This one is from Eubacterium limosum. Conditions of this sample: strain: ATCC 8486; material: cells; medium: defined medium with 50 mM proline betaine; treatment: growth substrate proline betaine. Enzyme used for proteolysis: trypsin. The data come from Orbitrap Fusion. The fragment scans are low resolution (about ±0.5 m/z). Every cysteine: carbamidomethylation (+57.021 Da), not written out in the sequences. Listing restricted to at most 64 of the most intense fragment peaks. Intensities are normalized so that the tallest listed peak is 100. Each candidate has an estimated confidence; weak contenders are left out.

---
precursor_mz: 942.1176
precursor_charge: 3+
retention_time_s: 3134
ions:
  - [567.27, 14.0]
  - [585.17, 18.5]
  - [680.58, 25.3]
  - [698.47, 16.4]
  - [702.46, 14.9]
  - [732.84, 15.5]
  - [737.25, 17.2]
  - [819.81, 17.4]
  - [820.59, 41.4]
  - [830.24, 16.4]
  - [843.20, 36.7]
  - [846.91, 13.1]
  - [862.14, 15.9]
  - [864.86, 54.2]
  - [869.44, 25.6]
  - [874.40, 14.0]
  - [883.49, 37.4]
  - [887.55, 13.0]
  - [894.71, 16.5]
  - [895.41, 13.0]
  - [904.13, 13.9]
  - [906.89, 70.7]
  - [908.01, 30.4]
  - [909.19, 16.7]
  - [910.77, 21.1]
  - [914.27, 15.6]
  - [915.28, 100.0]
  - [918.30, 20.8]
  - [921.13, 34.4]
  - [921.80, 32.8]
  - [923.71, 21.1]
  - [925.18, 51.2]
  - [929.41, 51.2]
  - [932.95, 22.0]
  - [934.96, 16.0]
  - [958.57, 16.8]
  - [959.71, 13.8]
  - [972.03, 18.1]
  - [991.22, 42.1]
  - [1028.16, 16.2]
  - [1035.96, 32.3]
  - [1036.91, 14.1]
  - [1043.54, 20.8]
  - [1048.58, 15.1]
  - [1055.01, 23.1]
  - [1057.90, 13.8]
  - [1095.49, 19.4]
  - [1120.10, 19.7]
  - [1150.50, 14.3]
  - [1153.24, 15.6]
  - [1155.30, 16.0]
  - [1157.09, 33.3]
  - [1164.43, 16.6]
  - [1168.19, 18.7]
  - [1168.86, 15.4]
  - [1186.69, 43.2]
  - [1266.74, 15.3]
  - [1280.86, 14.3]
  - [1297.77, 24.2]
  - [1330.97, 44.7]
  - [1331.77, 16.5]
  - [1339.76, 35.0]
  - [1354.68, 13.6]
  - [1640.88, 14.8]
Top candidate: N[+0.9840]GETITVQAEGPDEDTAIVELEAFFK
Chance of being right: 0.70
Ions assigned:
y7 883.49
y9 +IV 1095.49
y18^2 991.22
y19^2 +Q 1055.01
y21^2 +TV 1155.30
b9 915.28
b16^2 830.24
b18^2 +AI 921.80
b20^2 +VE 1035.96
b22^2 +LE 1157.09
b25^2 +AFF 1339.76
b25-H2O^2 1330.97